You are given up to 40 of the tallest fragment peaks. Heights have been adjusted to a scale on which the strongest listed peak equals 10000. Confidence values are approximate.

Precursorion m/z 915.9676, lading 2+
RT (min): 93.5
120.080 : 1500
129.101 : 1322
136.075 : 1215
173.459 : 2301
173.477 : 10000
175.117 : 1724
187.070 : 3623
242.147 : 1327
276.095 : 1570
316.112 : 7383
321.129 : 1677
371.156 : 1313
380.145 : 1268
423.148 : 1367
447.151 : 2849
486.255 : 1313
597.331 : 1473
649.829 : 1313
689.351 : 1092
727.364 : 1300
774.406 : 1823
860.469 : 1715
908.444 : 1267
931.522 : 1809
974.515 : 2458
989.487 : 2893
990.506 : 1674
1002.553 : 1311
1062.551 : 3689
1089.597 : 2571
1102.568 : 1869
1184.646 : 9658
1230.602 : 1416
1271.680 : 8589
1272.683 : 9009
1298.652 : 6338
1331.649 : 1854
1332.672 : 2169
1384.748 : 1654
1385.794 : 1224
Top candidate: GEEMISPLSLEQALSAR
Certainty: confident, 99%
Mods: none
Monoisotopic mass: 1829.9193 Da
Precursor error: +0.7 ppm
Matched intensity: 42%
Backbone bonds with an ion: 8 of 16
Source protein: Unconventional myosin-Ic (H4Q32_002797, A0ABQ8MP12)
Residues: 360-376
Taxon: Labeo rohita
Measured neutral mass: 1829.921 Da
Residues whose order the peaks leave open: G1-E2, P7-L8, S9-L10, E11-A16
Matched peaks:
120.080 : 1500 = ?
129.101 : 1322 = ?
136.075 : 1215 = ?
173.459 : 2301 = ?
173.477 : 10000 = ?
175.117 : 1724 = y1
187.070 : 3623 = b2
242.147 : 1327 = ?
276.095 : 1570 = ?
316.112 : 7383 = b3
321.129 : 1677 = ?
371.156 : 1313 = ?
380.145 : 1268 = ?
423.148 : 1367 = ?
447.151 : 2849 = b4
486.255 : 1313 = ?
597.331 : 1473 = ?
649.829 : 1313 = ?
689.351 : 1092 = ?
727.364 : 1300 = ?
774.406 : 1823 = y7
860.469 : 1715 = ?
908.444 : 1267 = ?
931.522 : 1809 = ?
974.515 : 2458 = y9
989.487 : 2893 = ?
990.506 : 1674 = ?
1002.553 : 1311 = ?
1062.551 : 3689 = ?
1089.597 : 2571 = ?
1102.568 : 1869 = ?
1184.646 : 9658 = y11
1230.602 : 1416 = ?
1271.680 : 8589 = y12
1272.683 : 9009 = y12 isotope
1298.652 : 6338 = ?
1331.649 : 1854 = ?
1332.672 : 2169 = ?
1384.748 : 1654 = ?
1385.794 : 1224 = ?

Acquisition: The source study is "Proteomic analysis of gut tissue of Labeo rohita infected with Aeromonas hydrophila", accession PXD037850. Sample species: Labeo rohita. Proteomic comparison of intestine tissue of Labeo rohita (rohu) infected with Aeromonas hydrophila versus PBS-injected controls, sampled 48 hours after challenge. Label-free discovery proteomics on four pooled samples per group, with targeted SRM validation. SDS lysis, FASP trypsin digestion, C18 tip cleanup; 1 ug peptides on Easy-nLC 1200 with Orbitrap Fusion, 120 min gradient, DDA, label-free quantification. Experimental condition: material: intestine tissue; treatment: vehicle (PBS injection); time: 48 hours post infection. Digestion was done with trypsin. These are HCD spectra acquired on Orbitrap Fusion.